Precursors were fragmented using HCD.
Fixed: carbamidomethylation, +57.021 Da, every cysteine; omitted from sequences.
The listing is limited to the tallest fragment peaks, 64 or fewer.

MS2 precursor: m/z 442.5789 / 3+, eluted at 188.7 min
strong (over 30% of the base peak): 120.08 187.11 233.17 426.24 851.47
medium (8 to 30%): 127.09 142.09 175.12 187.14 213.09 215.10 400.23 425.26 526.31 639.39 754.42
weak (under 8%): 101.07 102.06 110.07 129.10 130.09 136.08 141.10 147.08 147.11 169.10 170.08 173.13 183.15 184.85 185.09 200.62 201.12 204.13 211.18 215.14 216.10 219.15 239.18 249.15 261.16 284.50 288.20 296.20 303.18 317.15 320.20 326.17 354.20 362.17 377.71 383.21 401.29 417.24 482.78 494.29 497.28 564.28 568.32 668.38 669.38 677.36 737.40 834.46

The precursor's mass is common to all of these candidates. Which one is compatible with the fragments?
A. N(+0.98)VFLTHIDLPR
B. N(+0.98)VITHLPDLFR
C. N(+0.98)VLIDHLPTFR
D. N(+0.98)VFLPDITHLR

D

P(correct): 0.99
Peak identities: 175.12 = y1, 288.20 = y2, 425.26 = y3, 526.31 = y4, 639.39 = y5, 320.20 = y5++, 754.42 = y6, 377.71 = y6++, 851.47 = y7, 426.24 = y7++, 482.78 = y8++, 215.10 = b2, 362.17 = b3, 737.40 = y6-NH3, 834.46 = y7-NH3, 417.24 = y7-H2O++, 187.11 = a2, 185.09 = internal-PD-CO, 187.14 = internal-IT-CO, 213.09 = internal-PD, 215.14 = internal-IT, 233.17 = internal-FL-CO, 261.16 = internal-FL, 326.17 = internal-LPD, 564.28 = internal-PDITH, 677.36 = internal-PDITHL, 110.07 = H immonium, 120.08 = F immonium